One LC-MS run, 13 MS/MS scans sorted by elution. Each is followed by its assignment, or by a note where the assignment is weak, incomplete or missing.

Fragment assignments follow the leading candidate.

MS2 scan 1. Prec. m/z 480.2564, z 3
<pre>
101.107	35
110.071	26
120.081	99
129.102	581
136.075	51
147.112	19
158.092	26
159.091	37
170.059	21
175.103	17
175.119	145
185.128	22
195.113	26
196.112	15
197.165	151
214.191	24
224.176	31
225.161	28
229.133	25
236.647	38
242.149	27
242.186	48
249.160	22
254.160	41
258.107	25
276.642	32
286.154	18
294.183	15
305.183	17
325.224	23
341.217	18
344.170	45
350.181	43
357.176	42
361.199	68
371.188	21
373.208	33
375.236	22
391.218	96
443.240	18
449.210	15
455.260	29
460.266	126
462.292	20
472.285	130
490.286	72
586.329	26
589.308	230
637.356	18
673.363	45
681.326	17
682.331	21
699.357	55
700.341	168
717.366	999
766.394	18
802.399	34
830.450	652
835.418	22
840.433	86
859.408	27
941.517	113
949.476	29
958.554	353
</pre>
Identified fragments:
H immonium 110.071
F immonium 120.081
y1-NH3+ 158.092
y1+ 175.119
b3++ 196.112
y4++ 236.647
b2+ 254.160
b3-H2O+ 373.208
y3+ 375.236
b3+ 391.218
y4-NH3+ 455.260
a4+ 462.292
y4+ 472.285
b4+ 490.286
y5+ 586.329
b5+ 637.356
y6+ 673.363
b6+ 766.394
y7+ 802.399
b7-H2O+ 835.418
y8+ 949.476
Proposed peptides:
  RPHVFESNPSIR, 99%
Chemical formula: C63H99N21O18; Theoretical neutral mass: 1437.7477 Da; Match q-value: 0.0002

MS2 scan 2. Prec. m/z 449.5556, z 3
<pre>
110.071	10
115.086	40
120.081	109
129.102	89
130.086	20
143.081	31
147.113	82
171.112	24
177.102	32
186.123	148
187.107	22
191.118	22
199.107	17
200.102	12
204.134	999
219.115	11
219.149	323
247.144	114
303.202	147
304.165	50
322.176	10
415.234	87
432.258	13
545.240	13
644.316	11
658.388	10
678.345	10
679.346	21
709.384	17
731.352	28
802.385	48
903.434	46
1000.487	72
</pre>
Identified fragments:
H immonium 110.071
a2+ 115.086
F immonium 120.081
y1-H2O+ 129.102
y1-NH3+ 130.086
b2+ 143.081
y1+ 147.113
b3+ 200.102
y5+ 644.316
y6+ 731.352
y7+ 802.385
y8+ 903.434
y9+ 1000.487
Proposed peptides:
  AAGFPTASVC(+57.02)HTK, 99%
Chemical formula: C58H91N17O18S; Theoretical neutral mass: 1345.6449 Da; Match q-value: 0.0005

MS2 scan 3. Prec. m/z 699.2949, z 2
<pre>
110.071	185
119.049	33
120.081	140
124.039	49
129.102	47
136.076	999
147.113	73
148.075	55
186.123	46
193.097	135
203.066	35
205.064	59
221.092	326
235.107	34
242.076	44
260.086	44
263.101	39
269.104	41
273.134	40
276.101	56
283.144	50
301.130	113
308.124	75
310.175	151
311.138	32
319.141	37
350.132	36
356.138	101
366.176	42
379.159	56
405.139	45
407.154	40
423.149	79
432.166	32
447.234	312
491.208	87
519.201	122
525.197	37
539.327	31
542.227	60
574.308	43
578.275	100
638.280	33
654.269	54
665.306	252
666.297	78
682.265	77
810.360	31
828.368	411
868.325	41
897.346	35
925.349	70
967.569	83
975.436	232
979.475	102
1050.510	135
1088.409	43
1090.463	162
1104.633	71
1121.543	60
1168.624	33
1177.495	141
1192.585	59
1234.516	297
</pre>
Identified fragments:
H immonium 110.071
F immonium 120.081
y1-H2O+ 129.102
Y immonium 136.076
y1+ 147.113
a2+ 193.097
int. SD 203.066
b2+ 221.092
int. DF-CO 235.107
int. GSD-H2O 242.076
int. GSD 260.086
int. DF 263.101
int. MH 269.104
int. HY-CO 273.134
int. FY-CO 283.144
int. HY 301.130
b3+ 308.124
y2+ 310.175
int. FY 311.138
int. SDF 350.132
int. SMH 356.138
b4-H2O+ 405.139
int. GSDF 407.154
b4+ 423.149
int. MHY 432.166
y3+ 447.234
int. YSMH 519.201
y4+ 578.275
y5+ 665.306
y6-H2O+ 810.360
y6+ 828.368
y7+ 975.436
b9+ 1088.409
y8+ 1090.463
y9+ 1177.495
y10+ 1234.516
Proposed peptides:
  YGSDFYSMHYK, 99%
Chemical formula: C65H84N14O19S; Theoretical neutral mass: 1396.5758 Da; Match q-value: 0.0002

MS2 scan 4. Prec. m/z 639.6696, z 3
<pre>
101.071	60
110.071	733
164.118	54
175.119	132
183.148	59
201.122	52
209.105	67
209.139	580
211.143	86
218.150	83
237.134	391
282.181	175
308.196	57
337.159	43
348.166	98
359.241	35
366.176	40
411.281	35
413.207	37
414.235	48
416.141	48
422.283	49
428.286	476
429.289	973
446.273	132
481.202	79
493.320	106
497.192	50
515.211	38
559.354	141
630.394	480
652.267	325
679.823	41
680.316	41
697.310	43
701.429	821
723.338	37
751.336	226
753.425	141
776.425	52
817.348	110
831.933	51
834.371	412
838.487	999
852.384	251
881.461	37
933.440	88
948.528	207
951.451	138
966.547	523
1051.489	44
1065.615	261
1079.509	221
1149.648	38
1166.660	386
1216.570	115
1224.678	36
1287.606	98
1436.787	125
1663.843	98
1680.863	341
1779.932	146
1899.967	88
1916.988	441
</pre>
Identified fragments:
Q immonium 101.071
H immonium 110.071
y1+ 175.119
int. VT 201.122
a2+ 209.139
b2+ 237.134
int. QHA 337.159
b3-H2O+ 348.166
y3+ 359.241
b3+ 366.176
int. NVTV 414.235
int. EDGN 416.141
y4+ 446.273
b4+ 481.202
y5+ 559.354
y6+ 630.394
b6+ 652.267
b13++ 679.823
y7+ 701.429
a7+ 723.338
b7+ 751.336
y16-H2O++ 831.933
b8-H2O+ 834.371
y8+ 838.487
b8+ 852.384
y17-H2O++ 881.461
b9-H2O+ 933.440
y9-H2O+ 948.528
b9+ 951.451
y9+ 966.547
y10+ 1065.615
b10+ 1079.509
y11+ 1166.660
b11+ 1216.570
b12+ 1287.606
y14+ 1436.787
y16-NH3+ 1663.843
y16+ 1680.863
y17+ 1779.932
prec+ 1916.988
Proposed peptides:
  HVEDGNVTVQHAALSALR, 99%
Chemical formula: C81H133N27O27; Theoretical neutral mass: 1915.9864 Da; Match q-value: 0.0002

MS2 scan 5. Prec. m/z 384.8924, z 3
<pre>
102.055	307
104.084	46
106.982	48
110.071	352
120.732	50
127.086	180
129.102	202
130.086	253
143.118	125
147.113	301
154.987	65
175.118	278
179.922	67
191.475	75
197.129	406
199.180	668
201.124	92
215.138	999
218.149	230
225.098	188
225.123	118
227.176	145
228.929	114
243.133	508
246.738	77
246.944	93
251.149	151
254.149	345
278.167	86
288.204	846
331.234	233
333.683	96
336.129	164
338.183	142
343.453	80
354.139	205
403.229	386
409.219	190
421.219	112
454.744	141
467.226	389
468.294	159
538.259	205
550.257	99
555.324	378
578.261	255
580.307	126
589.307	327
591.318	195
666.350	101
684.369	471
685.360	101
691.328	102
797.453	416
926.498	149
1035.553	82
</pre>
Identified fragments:
E immonium 102.055
H immonium 110.071
y1-H2O+ 129.102
y1-NH3+ 130.086
y1+ 147.113
a2+ 199.180
y2-NH3+ 201.124
y2+ 218.149
b2+ 227.176
y5++ 278.167
y3+ 331.234
y6-H2O++ 333.683
int. ESH-H2O 336.129
int. SHL 338.183
int. ESH 354.139
int. SHLA 409.219
y8-H2O++ 454.744
int. LESH 467.226
y4+ 468.294
y5+ 555.324
y6+ 684.369
y7+ 797.453
y8+ 926.498
Proposed peptides:
  ILELESHLAK, 99%
Chemical formula: C52H89N13O16; Theoretical neutral mass: 1151.6550 Da; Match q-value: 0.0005

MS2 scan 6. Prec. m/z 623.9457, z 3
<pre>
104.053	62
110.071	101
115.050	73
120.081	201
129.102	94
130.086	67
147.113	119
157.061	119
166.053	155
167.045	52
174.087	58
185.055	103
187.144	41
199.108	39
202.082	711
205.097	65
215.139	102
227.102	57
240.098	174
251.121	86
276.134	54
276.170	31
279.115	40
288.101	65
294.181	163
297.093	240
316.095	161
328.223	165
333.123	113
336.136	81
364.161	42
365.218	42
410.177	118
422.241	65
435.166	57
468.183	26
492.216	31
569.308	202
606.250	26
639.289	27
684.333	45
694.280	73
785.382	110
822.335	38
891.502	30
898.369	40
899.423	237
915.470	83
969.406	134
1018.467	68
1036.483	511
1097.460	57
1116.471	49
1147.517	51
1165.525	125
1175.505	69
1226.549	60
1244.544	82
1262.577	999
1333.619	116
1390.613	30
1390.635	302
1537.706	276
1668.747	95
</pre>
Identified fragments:
M immonium 104.053
H immonium 110.071
F immonium 120.081
y1-H2O+ 129.102
y1-NH3+ 130.086
y1+ 147.113
a2+ 174.087
b2-NH3+ 185.055
int. PE-CO 199.108
b2+ 202.082
int. FG 205.097
int. PE 227.102
int. MF-CO 251.121
int. FGA 276.134
y2-H2O+ 276.170
int. MF 279.115
y2+ 294.181
b3-NH3+ 316.095
b3+ 333.123
int. MFG 336.136
int. PEH 364.161
y3+ 365.218
y4+ 422.241
int. HNTD 468.183
y5+ 569.308
y6+ 684.333
int. PEHNTD 694.280
y7+ 785.382
y8+ 899.423
y9-H2O+ 1018.467
y9+ 1036.483
y10-H2O+ 1147.517
y10+ 1165.525
y11+ 1262.577
y12+ 1333.619
y13+ 1390.635
y14+ 1537.706
y15+ 1668.747
Proposed peptides:
  SNMFGAPEHNTDFGAFK, 99%
Chemical formula: C83H116N22O26S; Theoretical neutral mass: 1868.8152 Da; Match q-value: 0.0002

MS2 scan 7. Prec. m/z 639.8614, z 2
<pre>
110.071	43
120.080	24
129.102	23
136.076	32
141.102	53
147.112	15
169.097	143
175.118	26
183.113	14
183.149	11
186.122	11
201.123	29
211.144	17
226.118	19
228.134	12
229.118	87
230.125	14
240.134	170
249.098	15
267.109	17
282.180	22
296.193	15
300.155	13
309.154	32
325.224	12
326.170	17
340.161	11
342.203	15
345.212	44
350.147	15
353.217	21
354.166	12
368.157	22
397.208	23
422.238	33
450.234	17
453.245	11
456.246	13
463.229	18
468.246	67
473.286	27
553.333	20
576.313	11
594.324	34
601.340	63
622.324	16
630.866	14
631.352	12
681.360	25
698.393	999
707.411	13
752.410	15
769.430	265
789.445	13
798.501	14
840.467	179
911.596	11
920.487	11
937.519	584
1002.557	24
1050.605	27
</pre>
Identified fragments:
int. PA-CO 141.102
int. PA 169.097
y1+ 175.118
int. LP-CO 183.149
a2+ 201.123
int. LP 211.144
int. APG 226.118
int. VQ 228.134
b2+ 229.118
int. PAA 240.134
int. LPA 282.180
int. DLP 326.170
b3+ 342.203
int. LPAA 353.217
int. DLPA 397.208
int. PGAVQ 453.245
y4+ 473.286
y6+ 601.340
prec-NH3++ 631.352
y7-NH3+ 681.360
y7+ 698.393
y8-NH3+ 752.410
y8+ 769.430
y9+ 840.467
y10-NH3+ 920.487
y10+ 937.519
y11+ 1050.605
Proposed peptides:
  LDLPAAPGAVQAR, 99%
Chemical formula: C56H95N17O17; Theoretical neutral mass: 1277.7092 Da; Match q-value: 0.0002

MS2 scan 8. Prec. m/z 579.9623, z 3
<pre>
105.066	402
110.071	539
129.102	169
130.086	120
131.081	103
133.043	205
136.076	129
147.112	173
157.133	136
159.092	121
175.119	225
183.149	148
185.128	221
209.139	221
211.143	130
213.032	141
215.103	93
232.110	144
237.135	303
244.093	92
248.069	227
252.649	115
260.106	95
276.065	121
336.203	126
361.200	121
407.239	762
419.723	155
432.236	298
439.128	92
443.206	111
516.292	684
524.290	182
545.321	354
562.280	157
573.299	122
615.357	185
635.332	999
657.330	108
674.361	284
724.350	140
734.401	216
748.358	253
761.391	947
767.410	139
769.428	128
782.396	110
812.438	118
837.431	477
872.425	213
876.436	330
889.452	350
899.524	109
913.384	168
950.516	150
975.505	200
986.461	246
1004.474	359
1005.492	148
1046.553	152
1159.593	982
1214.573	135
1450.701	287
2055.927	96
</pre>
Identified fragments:
H immonium 110.071
int. LA-CO 157.133
W immonium 159.092
y1+ 175.119
int. LA 185.128
a2+ 209.139
int. VD 215.103
b2+ 237.135
int. DQ 244.093
b5++ 252.649
b3+ 336.203
y2+ 361.200
b4+ 407.239
y3+ 432.236
y4+ 545.321
b6+ 635.332
y5-NH3+ 657.330
y5+ 674.361
b7+ 734.401
y6+ 761.391
y7-NH3+ 872.425
y7+ 889.452
y8-H2O+ 986.461
y8+ 1004.474
Proposed peptides:
  HVVAPMVDQSELAWR, 99%
Chemical formula: C77H120N22O22S; Theoretical neutral mass: 1736.8668 Da; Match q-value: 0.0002

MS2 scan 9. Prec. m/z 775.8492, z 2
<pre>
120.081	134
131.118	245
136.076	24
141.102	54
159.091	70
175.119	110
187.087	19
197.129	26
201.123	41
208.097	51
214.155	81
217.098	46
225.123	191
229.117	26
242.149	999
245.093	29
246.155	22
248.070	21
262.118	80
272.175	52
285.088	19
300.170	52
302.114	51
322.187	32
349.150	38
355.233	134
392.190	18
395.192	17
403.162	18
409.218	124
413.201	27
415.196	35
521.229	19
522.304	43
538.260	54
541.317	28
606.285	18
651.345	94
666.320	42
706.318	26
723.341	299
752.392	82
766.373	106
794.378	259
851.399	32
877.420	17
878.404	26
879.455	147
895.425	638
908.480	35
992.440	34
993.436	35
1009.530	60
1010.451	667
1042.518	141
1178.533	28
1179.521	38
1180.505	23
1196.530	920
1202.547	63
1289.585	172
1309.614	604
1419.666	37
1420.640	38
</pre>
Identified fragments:
F immonium 120.081
Y immonium 136.076
y1+ 175.119
b2-NH3+ 245.093
y2+ 246.155
b2+ 262.118
b3+ 349.150
y4+ 522.304
y5+ 651.345
y6+ 766.373
y7+ 879.455
y8+ 1042.518
y9+ 1202.547
y10+ 1289.585
Proposed peptides:
  FNSC(+57.02)YLDEYIAR, 90%
  FNSC(+57.02)YLDEIYAR, 5%
The order of two neighbouring residues is in doubt.
Chemical formula: C69H99N17O22S; Theoretical neutral mass: 1549.6871 Da; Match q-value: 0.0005

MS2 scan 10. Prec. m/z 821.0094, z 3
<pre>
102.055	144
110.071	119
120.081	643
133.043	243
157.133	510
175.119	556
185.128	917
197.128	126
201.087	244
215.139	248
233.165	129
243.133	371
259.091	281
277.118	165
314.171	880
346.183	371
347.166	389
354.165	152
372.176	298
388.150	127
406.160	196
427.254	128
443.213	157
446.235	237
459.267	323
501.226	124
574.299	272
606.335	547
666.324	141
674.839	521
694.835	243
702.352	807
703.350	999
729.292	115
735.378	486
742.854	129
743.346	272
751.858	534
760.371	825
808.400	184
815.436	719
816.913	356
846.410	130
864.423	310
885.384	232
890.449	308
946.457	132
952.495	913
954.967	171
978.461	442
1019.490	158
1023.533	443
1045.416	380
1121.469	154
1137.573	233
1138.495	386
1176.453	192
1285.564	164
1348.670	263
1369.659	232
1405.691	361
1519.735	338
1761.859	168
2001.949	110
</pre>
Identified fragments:
E immonium 102.055
H immonium 110.071
F immonium 120.081
C(cam) immonium 133.043
y1+ 175.119
y3+ 346.183
int. EEF-H2O 388.150
int. EEF 406.160
y4+ 459.267
y5+ 606.335
b6+ 729.292
y6+ 735.378
y7-H2O+ 846.410
y7+ 864.423
b8+ 885.384
y8+ 978.461
b9+ 1045.416
y9-NH3+ 1121.469
y9+ 1138.495
b10+ 1176.453
y10+ 1285.564
Proposed peptides:
  NDTNFHGVC(+57.02)MFC(+57.02)NEEFLGNR, 99%
Chemical formula: C103H149N31O34S3; Theoretical neutral mass: 2460.0045 Da; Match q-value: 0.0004

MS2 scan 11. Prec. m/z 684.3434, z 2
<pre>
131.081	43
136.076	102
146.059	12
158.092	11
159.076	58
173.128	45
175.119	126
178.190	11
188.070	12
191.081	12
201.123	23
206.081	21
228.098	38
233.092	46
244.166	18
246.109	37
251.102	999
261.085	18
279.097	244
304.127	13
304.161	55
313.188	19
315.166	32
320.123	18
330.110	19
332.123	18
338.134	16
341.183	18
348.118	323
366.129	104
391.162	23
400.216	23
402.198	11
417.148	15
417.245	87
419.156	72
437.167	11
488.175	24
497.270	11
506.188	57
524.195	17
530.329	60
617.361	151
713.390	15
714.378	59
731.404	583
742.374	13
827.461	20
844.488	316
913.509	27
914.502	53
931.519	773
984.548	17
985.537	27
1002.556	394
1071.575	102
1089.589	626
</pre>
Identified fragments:
int. SA-CO 131.081
Y immonium 136.076
y1-NH3+ 158.092
int. SA 159.076
int. SI-CO 173.128
y1+ 175.119
int. SI 201.123
int. SAS-H2O 228.098
int. SAS 246.109
a2+ 251.102
b2-H2O+ 261.085
b2+ 279.097
y2+ 304.161
int. SIN 315.166
a3+ 338.134
b3-H2O+ 348.118
b3+ 366.129
y3-NH3+ 400.216
int. SINS 402.198
y3+ 417.245
b4-H2O+ 419.156
b4+ 437.167
b5-H2O+ 506.188
b5+ 524.195
y4+ 530.329
y5+ 617.361
y6-H2O+ 713.390
y6-NH3+ 714.378
y6+ 731.404
y7-NH3+ 827.461
y7+ 844.488
y8-H2O+ 913.509
y8-NH3+ 914.502
y8+ 931.519
y9-H2O+ 984.548
y9-NH3+ 985.537
y9+ 1002.556
y10-H2O+ 1071.575
y10+ 1089.589
Proposed peptides:
  DYSASINSLLER, 99%
Chemical formula: C58H94N16O22; Theoretical neutral mass: 1366.6729 Da; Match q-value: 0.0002

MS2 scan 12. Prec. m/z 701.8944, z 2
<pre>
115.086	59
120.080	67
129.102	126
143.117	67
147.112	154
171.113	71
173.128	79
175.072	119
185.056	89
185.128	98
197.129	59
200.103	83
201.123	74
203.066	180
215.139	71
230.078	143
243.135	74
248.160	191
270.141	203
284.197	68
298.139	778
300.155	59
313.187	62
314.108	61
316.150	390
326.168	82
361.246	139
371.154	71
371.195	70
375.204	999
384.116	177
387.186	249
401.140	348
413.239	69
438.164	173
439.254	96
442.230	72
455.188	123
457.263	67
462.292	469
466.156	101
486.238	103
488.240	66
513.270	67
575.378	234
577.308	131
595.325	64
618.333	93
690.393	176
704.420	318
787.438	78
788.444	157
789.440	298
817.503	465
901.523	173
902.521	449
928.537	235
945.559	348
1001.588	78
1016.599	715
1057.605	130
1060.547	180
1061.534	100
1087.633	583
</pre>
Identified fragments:
y1-H2O+ 129.102
y1+ 147.112
int. SL-CO 173.128
a2+ 175.072
b2-H2O+ 185.056
int. LA 185.128
int. IT-H2O 197.129
int. AQ 200.103
int. SL 201.123
b2+ 203.066
int. IT 215.139
int. LE 243.135
y2+ 248.160
b3-H2O+ 298.139
int. AQL 313.187
b3+ 316.150
y3+ 361.246
b4+ 387.186
int. AQLE 442.230
int. LEIT 457.263
y4+ 462.292
y5+ 575.378
y6+ 704.420
y7+ 817.503
y8-NH3+ 928.537
y8+ 945.559
y9+ 1016.599
y10+ 1087.633
Proposed peptides:
  DSLAAQLEITLTK, 99%
Chemical formula: C61H107N15O22; Theoretical neutral mass: 1401.7715 Da; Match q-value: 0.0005

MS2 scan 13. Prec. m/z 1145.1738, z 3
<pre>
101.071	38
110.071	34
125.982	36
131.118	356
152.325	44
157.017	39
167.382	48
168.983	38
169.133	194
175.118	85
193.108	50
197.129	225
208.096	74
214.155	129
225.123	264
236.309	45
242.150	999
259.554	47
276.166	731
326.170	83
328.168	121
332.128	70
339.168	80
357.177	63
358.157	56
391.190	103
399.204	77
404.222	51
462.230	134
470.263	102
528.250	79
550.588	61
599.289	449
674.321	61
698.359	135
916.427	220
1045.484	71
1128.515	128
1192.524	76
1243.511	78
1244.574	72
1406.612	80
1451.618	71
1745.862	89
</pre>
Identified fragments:
Q immonium 101.071
H immonium 110.071
int. PV-CO 169.133
y1+ 175.118
int. PV 197.129
a2+ 214.155
b2-NH3+ 225.123
b2+ 242.150
y2+ 276.166
int. IDP 326.170
int. PVM 328.168
int. MAE 332.128
int. QID 357.177
y3+ 391.190
int. PVMA 399.204
y4+ 462.230
b4+ 470.263
int. PVMAE 528.250
y5+ 599.289
y6+ 698.359
y8+ 916.427
y9+ 1045.484
y10-CH4SO+ 1128.515
y10+ 1192.524
Proposed peptides:
  LQIDPVMAETLQMSQDYYDM(+15.99)ESMVHADTR, 65%
  LQIDPVM(+15.99)AETLQMSQDYYDMESMVHADTR, 15%
  LQIDPVMAETLQM(+15.99)SQDYYDMESMVHADTR, 10%
Positional isomers that this scan does not fully resolve.

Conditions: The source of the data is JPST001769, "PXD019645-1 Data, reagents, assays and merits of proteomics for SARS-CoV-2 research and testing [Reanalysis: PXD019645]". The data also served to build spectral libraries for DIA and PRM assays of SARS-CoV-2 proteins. Proteolytic enzyme: trypsin. Acquisition was done on Orbitrap Fusion Lumos.